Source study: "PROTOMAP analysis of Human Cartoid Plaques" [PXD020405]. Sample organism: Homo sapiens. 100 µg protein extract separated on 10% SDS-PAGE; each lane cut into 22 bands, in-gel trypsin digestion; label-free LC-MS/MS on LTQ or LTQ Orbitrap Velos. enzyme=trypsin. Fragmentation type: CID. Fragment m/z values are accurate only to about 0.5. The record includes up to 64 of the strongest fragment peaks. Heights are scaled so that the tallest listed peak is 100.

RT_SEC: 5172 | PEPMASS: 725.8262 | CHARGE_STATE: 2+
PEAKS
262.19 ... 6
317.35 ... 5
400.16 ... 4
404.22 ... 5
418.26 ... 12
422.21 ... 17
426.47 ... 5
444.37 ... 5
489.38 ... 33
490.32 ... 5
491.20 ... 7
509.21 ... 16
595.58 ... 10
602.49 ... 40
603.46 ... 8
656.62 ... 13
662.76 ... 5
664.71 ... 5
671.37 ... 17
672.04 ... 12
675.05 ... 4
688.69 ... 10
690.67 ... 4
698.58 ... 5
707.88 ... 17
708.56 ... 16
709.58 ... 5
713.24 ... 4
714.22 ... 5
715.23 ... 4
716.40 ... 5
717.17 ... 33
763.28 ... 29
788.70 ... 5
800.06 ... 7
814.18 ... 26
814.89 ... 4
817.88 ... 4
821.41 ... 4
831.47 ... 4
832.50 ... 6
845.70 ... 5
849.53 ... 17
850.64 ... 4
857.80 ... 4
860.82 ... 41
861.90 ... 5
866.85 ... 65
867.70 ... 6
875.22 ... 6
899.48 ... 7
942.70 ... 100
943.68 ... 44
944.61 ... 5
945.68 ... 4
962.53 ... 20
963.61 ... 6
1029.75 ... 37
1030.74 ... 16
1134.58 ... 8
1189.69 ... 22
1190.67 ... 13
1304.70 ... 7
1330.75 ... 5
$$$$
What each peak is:
317.35  y3 +GIK
489.38  y5 +GD
602.49  y6 +I
788.70  y7 +W
845.70  y8 +G
942.70  y9 +P
1029.75  y10 +S
1189.69  y11 +C(cam)
595.58  y11++
262.19  b2 +C(pam)S
422.21  b3 +C(cam)
509.21  b4 +S
849.53  b7 +PGW
962.53  b8 +I
1134.58  b10 +GD
1304.70  b12 +GI
404.22  b3-H2O
491.20  b4-H2O
831.47  b7-H2O
821.41  a7
717.17  precursor-H2O++
490.32  y5 iso1
603.46  y6 iso1
850.64  b7 iso1
943.68  y9 iso1
963.61  b8 iso1
1030.74  y10 iso1
1190.67  y11 iso1
Leading candidate: C(pam)SC(cam)SPGWIGDGIK, probability 75% or another sequence or form, probability 25%